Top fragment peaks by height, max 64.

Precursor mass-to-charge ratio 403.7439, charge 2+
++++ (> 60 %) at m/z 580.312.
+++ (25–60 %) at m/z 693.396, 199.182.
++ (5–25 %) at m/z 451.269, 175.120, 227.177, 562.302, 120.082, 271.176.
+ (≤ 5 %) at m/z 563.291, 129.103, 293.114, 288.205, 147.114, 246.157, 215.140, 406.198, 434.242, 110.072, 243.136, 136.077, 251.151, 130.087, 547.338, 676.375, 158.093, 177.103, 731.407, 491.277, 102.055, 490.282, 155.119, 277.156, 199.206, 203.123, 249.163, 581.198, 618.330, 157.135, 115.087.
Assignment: LLQSAFK
Confidence: likely, 80%
Measured neutral mass: 805.473 Da
Explained peaks:
- 580.31: y5
- 693.40: y6
- 199.18: a2
- 227.18: b2
- 562.30: y5-H2O
- 120.08: Imm-F
- 563.29: y5-NH3
- 129.10: y1-H2O
- 147.11: y1
- 434.24: y4-H2O
- 130.09: y1-NH3
- 676.38: y6-NH3
- 277.16: y2-NH3

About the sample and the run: Source organism: Acididesulfobacillus acetoxydans. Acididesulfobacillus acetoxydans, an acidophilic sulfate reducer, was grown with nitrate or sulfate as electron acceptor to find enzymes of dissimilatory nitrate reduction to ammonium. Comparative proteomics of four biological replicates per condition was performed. Experimental condition: strain: DSM 29876; material: cells; medium: anoxic basal medium with glycerol and yeast extract; time: mid-exponential phase; treatment: nitrate as electron acceptor (20 mM nitrate). The protease here was trypsin. Acquired on Orbitrap Exploris 480 with HCD.